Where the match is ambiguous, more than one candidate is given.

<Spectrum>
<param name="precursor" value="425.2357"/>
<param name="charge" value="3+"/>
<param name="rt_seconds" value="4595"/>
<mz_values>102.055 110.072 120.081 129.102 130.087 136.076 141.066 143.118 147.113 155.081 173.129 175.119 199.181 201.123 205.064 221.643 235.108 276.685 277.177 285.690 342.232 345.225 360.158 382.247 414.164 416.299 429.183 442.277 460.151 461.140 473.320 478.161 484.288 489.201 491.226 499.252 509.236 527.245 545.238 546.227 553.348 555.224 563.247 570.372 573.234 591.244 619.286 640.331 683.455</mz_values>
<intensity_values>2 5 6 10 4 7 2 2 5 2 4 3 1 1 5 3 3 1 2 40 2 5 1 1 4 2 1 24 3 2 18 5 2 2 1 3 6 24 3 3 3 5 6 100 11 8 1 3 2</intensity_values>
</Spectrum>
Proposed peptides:
- M(ox)GSEGLIPGLRK [firm, 99%]
Chemical formula: C54H96N16O17S | Mass error: -0.6 ppm | Matched intensity: 73% | Bond coverage: 7 of 11 | From protein: Small ribosomal subunit protein uS14 (rpsZ, P56021) | Residues: 47-58 | Protein's organism: Helicobacter pylori | Neutral mass: 1272.685 Da
Assigned peaks: 102.06 (Imm-E); 129.10 (y_1-H2O); 130.09 (y_1-NH3); 141.07 (b_2-CH4SO); 147.11 (y_1); 155.08 (internal PG); 205.06 (b_2); 277.18 (y_5-NH3^2+); 285.69 (y_5^2+); 342.23 (y_6^2+); 414.16 (b_5-CH4SO); 416.30 (y_3); 460.15 (b_5-H2O); 473.32 (y_4); 478.16 (b_5); 527.25 (b_6-CH4SO); 553.35 (y_5-NH3); 563.25 (a_6); 570.37 (y_5); 573.23 (b_6-H2O); 591.24 (b_6); 640.33 (b_7-CH4SO); 683.46 (y_6)

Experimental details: Sample conditions: organism: Helicobacter pylori. Proteins were proteolysed with trypsin.